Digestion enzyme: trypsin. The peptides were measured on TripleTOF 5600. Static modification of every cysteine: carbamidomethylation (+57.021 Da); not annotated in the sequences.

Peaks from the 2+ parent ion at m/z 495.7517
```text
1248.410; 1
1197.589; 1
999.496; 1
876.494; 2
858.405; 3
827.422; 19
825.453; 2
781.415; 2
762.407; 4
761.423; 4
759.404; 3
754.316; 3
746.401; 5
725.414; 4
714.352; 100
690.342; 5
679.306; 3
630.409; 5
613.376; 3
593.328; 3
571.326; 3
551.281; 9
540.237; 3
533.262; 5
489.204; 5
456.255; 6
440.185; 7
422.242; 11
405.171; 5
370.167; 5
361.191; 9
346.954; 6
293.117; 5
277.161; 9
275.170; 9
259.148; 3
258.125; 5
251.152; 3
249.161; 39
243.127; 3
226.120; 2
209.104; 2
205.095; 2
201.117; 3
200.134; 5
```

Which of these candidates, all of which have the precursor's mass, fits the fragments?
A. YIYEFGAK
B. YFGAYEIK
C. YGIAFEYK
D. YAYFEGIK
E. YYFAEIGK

A.

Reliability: 99%
Ion assignments:
| m/z | ion |
|---|---|
| 275.170 | y3 |
| 422.242 | y4 |
| 551.281 | y5 |
| 714.352 | y6 |
| 827.422 | y7 |
| 533.262 | y5-H2O |
| 259.148 | b2-H2O |
| 249.161 | a2 |
| 205.095 | int(FG) |